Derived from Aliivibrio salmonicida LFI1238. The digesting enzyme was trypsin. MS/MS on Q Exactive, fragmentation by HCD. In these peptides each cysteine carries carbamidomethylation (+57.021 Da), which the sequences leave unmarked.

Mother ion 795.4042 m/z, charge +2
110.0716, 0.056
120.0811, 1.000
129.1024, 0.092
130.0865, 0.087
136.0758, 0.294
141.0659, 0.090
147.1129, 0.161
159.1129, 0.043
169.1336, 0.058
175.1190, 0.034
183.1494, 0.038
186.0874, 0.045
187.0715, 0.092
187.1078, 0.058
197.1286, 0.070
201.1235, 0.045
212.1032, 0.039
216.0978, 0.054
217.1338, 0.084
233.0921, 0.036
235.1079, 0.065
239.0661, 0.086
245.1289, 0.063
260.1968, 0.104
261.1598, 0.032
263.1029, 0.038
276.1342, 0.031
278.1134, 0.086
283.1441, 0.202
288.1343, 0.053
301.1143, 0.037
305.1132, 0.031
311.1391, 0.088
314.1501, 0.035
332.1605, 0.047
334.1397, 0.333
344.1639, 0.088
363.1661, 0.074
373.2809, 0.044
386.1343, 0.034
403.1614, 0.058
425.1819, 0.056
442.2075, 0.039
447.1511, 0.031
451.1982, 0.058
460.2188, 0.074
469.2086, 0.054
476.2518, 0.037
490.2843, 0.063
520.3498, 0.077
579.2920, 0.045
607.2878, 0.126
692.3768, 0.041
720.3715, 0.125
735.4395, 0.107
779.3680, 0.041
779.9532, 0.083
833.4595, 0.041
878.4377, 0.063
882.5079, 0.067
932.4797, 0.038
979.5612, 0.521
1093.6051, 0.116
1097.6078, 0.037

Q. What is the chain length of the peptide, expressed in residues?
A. 13 residues long.

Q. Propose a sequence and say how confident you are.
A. ADFYNPFSQFIIK, probability 99%

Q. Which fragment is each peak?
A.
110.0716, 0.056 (n/a)
120.0811, 1.000 (imm F)
129.1024, 0.092 (y1-18)
130.0865, 0.087 (y1-17)
136.0758, 0.294 (imm Y)
141.0659, 0.090 (n/a)
147.1129, 0.161 (y1)
159.1129, 0.043 (n/a)
169.1336, 0.058 (n/a)
175.1190, 0.034 (n/a)
183.1494, 0.038 (n/a)
186.0874, 0.045 (n/a)
187.0715, 0.092 (b2)
187.1078, 0.058 (n/a)
197.1286, 0.070 (n/a)
201.1235, 0.045 (n/a)
212.1032, 0.039 (NP internal)
216.0978, 0.054 (SQ internal)
217.1338, 0.084 (PF-28 internal)
233.0921, 0.036 (n/a)
235.1079, 0.065 (FS internal)
239.0661, 0.086 (n/a)
245.1289, 0.063 (PF internal)
260.1968, 0.104 (y2)
261.1598, 0.032 (FI internal)
263.1029, 0.038 (DF internal)
276.1342, 0.031 (QF internal)
278.1134, 0.086 (YN internal)
283.1441, 0.202 (FY-28 internal)
288.1343, 0.053 (n/a)
301.1143, 0.037 (n/a)
305.1132, 0.031 (n/a)
311.1391, 0.088 (FY internal)
314.1501, 0.035 (PFS-18 internal)
332.1605, 0.047 (PFS internal)
334.1397, 0.333 (b3)
344.1639, 0.088 (n/a)
363.1661, 0.074 (FSQ internal)
373.2809, 0.044 (y3)
386.1343, 0.034 (n/a)
403.1614, 0.058 (n/a)
425.1819, 0.056 (FYN internal)
442.2075, 0.039 (n/a)
447.1511, 0.031 (n/a)
451.1982, 0.058 (n/a)
460.2188, 0.074 (PFSQ internal)
469.2086, 0.054 (n/a)
476.2518, 0.037 (SQFI internal)
490.2843, 0.063 (y8(2+))
520.3498, 0.077 (y4)
579.2920, 0.045 (n/a)
607.2878, 0.126 (PFSQF internal)
692.3768, 0.041 (n/a)
720.3715, 0.125 (PFSQFI internal)
735.4395, 0.107 (y6)
779.3680, 0.041 (n/a)
779.9532, 0.083 (n/a)
833.4595, 0.041 (n/a)
878.4377, 0.063 (n/a)
882.5079, 0.067 (y7)
932.4797, 0.038 (n/a)
979.5612, 0.521 (y8)
1093.6051, 0.116 (y9)
1097.6078, 0.037 (n/a)

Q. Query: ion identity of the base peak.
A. The identity of the m/z 120.0811 peak is imm F: the immonium ion of phenylalanine.